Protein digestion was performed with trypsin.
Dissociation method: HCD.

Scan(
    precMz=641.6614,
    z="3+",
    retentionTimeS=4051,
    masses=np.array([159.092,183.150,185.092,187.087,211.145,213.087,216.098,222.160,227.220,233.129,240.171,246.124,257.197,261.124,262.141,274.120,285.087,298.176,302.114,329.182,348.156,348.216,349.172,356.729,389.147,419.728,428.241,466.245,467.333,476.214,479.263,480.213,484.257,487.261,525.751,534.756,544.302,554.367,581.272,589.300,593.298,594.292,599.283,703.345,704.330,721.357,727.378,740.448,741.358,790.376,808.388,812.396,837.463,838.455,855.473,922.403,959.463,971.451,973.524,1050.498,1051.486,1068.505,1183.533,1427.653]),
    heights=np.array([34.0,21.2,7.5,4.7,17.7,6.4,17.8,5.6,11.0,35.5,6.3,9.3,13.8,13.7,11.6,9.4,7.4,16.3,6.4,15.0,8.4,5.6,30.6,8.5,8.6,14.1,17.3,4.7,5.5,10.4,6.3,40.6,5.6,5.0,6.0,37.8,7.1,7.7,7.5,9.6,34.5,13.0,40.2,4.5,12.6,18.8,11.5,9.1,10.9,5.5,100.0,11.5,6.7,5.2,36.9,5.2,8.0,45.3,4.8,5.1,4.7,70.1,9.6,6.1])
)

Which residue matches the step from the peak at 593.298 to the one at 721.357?
The difference is 128.059, which corresponds to glutamine (Q), residue mass 128.059.

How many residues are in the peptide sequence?
16 residues in total.

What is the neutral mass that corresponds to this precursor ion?
1921.962 Da, which is the difference m/z − 1.00728 multiplied by 3.

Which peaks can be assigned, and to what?
y2 +DK 262.141, y3 +S 349.172, y4 +M 480.213, y5 +I 593.298, y6 +Q 721.357, y7 +S 808.388, y8 +Y 971.451, y9 +P 1068.505, y9++ 534.756, y10 +D 1183.533, b2 +KK 257.197, b4 +PL 467.333, b5 +S 554.367, b6 +W 740.448, b7 +D 855.473, b7++ 428.241, y6-H2O 703.345, y6-NH3 704.330, y7-H2O 790.376, y9-H2O 1050.498, y9-NH3 1051.486, y9-H2O++ 525.751, b2-NH3 240.171, b7-H2O 837.463, b7-NH3 838.455, b7-NH3++ 419.728, int. PL-CO 183.150, int. DP-CO 185.092, int. PL 211.145, int. DP 213.087, int. SQ 216.098, int. PY-CO 233.129, int. SW-CO 246.124, int. PY 261.124, int. SW 274.120, int. PLS 298.176, int. WD 302.114, int. SQI 329.182, int. PYS 348.156, int. SWD 389.147, int. PYSQ 476.214, int. PLSW 484.257, int. PYSQI 589.300, int. PLSWD 599.283, Imm-W 159.092

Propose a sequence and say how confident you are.
KKPLSWDPYSQIMSDK (very high, 99%)

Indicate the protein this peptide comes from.
PAT1 homolog 2 (patl2, E7FAC4), residues 347 to 362.

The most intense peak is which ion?
m/z 808.388 is identified as y7, representing the last 7 residues (SQIMSDK), charge 1+.